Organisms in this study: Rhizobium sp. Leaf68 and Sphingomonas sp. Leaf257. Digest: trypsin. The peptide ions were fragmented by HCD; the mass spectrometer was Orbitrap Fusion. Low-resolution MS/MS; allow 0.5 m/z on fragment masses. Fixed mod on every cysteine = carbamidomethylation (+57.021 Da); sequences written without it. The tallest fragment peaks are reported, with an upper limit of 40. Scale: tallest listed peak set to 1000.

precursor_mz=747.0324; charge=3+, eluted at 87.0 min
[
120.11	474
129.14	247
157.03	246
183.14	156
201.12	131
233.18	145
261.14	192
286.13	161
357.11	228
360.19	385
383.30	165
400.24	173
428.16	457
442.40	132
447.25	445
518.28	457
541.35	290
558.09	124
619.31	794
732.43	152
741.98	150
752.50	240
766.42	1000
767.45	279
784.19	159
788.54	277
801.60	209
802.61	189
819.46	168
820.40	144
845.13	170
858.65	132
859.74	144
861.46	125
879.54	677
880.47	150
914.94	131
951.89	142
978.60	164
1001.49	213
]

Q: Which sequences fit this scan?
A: GVEAAIADNCPYVIFTASGGAR
Match confidence: very strong, 99%

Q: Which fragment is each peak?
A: y8+ 766.42 | y7+ 619.31 | y9+ 879.54 | immonium F 120.11 | y6+ 518.28 | b5+ 428.16 | y5+ 447.25 | y4+ 360.19 | b6+ 541.35 | y8+ isotope 767.45 | a2+ 129.14 | b2+ 157.03 | b4+ 357.11 | b10+ 1001.49 | a5+ 400.24 | y10+ 978.60 | b3+ 286.13 | y9+ isotope 880.47 | b16++ or y9-H2O+ 861.46